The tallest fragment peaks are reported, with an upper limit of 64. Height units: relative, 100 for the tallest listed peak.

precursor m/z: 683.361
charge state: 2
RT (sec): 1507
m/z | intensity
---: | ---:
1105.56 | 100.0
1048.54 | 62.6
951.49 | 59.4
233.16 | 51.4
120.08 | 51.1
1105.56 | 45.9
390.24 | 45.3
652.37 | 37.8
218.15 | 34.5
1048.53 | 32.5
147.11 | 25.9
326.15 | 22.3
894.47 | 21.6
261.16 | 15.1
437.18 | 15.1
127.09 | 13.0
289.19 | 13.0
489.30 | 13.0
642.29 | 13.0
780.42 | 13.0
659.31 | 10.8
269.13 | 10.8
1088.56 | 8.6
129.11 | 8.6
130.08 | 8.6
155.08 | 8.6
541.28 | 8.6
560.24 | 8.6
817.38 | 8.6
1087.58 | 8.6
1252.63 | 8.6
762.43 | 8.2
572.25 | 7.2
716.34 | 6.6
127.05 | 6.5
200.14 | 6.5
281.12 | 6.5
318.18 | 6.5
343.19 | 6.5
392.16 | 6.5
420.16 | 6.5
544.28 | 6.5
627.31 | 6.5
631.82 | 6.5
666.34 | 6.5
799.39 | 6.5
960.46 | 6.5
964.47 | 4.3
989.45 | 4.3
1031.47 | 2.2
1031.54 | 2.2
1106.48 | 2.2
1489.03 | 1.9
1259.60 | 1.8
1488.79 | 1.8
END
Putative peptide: IFGPGNQYVTAAK - high
Modified residues: none | Calculated mass: 1364.7089 Da | Matched intensity: 66% | Bond coverage: 12 of 12 | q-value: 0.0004 | Neutral mass: 1364.707 Da
Fragment assignments: 120.08 Imm-F, 127.09 internal GP-CO, 147.11 y1+, 155.08 internal GP, 200.14 y2-H2O+, 218.15 y2+, 233.16 a2+, 261.16 b2+, 269.13 internal PGN, 289.19 y3+, 318.18 b3+, 326.15 internal GPGN, 390.24 y4+, 489.30 y5+, 544.28 y11-H2O++, 652.37 y6+, 659.31 internal PGNQYV, 762.43 y7-H2O+, 780.42 y7+, 894.47 y8+, 951.49 y9+, 1031.54 y10-NH3+, 1048.54 y10+, 1088.56 y11-NH3+, 1105.56 y11+, 1252.63 y12+

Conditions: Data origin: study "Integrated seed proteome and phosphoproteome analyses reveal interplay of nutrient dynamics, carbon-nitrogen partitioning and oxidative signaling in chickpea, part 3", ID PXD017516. Sample organism: Cicer arietinum. Phenol extraction with methanolic ammonium acetate precipitation, TFE-based in-solution trypsin digestion, TiO2 phosphopeptide enrichment; LC-MS/MS on TripleTOF 6600. Proteins were digested with trypsin. Instrument: TripleTOF 6600.